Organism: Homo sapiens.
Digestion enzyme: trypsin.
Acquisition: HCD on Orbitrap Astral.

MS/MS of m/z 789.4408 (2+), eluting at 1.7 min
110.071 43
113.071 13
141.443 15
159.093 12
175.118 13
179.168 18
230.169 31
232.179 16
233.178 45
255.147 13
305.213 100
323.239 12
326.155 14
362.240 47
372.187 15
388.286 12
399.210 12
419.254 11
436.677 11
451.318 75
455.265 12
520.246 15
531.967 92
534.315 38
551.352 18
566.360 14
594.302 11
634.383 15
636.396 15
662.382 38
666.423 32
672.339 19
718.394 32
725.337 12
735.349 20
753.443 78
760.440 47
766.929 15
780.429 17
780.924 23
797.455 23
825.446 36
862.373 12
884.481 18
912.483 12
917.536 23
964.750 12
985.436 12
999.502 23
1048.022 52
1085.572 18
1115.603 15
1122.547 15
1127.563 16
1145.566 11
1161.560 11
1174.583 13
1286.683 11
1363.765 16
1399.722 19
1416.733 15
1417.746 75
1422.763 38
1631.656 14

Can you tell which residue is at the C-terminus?
That is lysine (K).

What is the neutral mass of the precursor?
Evaluating 2 × (m/z − 1.00728) gives 1576.867 Da.

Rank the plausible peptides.
#1 (+304.21)-GTAQYSSQK(+304.21) (99%)

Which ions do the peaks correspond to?
305.213: cleaved tag; 362.240: b1; 451.318: y1; 534.315: b3; 634.383: a4; 662.382: b4; 666.423: y3; 753.443: y4; 780.429: p-H2O^2; 780.924: p-NH3^2; 825.446: b5; 884.481: a6; 912.483: b6; 999.502: b7; 1115.603: y7; 1127.563: b8

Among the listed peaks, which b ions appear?
b1, b3, b4, b5, b6, b7 and b8.